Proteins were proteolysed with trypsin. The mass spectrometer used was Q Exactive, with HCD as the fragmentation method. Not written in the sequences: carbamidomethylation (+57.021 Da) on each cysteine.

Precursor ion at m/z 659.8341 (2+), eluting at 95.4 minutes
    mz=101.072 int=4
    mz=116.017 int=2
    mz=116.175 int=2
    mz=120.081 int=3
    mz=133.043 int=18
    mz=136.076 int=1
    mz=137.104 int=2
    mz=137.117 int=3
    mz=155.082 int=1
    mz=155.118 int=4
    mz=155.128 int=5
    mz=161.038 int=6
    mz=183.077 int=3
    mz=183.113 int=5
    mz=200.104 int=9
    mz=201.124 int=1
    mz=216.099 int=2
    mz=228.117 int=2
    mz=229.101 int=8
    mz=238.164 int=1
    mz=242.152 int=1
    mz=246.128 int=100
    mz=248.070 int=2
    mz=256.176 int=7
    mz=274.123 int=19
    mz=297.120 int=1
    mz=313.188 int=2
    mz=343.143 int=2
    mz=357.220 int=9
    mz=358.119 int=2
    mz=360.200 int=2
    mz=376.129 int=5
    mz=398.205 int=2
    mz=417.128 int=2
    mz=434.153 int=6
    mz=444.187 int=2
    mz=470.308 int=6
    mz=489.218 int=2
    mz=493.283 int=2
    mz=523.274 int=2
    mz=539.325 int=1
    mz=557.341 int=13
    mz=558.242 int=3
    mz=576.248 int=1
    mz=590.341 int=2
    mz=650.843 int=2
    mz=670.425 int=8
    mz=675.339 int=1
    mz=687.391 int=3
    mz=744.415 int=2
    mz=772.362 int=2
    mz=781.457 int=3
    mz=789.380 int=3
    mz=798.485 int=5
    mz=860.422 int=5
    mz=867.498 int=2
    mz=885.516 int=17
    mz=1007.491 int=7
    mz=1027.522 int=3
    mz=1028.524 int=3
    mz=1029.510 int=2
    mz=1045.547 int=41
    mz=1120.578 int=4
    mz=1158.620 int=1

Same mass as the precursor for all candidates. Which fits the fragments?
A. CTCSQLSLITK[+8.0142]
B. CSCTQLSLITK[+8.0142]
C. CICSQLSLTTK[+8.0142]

C

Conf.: 99%
Fragment ions: {"101.072": "immonium Q", "133.043": "a1", "137.117": "y1-H2O", "155.128": "y1", "183.113": "internal LS-H2O", "201.124": "internal LS", "216.099": "internal SQ", "238.164": "y2-H2O", "242.152": "internal QL", "246.128": "a2", "248.070": "internal CS", "256.176": "y2", "274.123": "b2", "357.220": "y3", "358.119": "internal CSQ-H2O", "376.129": "internal CSQ", "434.153": "b3", "470.308": "y4", "489.218": "internal ICSQ", "523.274": "y9²⁺", "539.325": "y5-H2O", "557.341": "y5", "670.425": "y6", "781.457": "y7-NH3", "798.485": "y7", "867.498": "y8-H2O", "885.516": "y8", "1028.524": "y9-NH3", "1045.547": "y9", "1158.620": "y10"}